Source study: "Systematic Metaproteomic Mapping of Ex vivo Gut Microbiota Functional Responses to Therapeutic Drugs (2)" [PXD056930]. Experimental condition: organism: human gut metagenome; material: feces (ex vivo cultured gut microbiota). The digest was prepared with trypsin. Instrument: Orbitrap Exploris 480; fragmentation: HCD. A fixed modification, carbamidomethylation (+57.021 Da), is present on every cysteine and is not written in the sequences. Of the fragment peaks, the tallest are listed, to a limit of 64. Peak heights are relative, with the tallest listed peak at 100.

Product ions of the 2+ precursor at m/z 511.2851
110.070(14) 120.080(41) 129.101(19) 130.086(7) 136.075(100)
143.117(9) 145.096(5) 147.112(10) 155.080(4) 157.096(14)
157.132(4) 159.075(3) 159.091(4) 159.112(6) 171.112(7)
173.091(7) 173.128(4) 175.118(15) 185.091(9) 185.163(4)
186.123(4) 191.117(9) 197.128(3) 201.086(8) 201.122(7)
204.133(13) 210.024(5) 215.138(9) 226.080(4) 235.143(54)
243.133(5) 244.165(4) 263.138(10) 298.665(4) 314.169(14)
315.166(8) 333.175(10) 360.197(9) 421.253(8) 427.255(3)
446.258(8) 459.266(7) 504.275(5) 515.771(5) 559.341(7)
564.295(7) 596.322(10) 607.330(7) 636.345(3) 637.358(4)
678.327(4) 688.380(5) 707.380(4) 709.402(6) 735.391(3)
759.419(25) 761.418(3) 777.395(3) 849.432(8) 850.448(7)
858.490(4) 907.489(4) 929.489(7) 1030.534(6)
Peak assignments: 147.112 -> y1, 204.133 -> y2, 333.175 -> y3, 446.258 -> y4, 559.341 -> y5, 688.380 -> y6, 759.419 -> y7, 858.490 -> y8, 263.138 -> b2, 129.101 -> y1-H2O, 130.086 -> y1-NH3, 186.123 -> y2-H2O, 315.166 -> y3-H2O, 235.143 -> a2, 143.117 -> internal VA-CO, 171.112 -> internal VA, 173.091 -> internal AE-CO, 201.086 -> internal AE, 215.138 -> internal EL-CO, 243.133 -> internal EL, 314.169 -> internal AEL, 427.255 -> internal AELL, 136.075 -> immonium Y
Peptide: YVAELLEGK
Match probability: 0.90
PTMs: none
Formula: C47H76N10O15
Monoisotopic mass: 1020.5492 Da
Precursor error: +6.3 ppm
Intensity explained: 55%
Bond coverage: 8 of 8
Observed mass: 1020.556 Da
Stretches of unproven order: none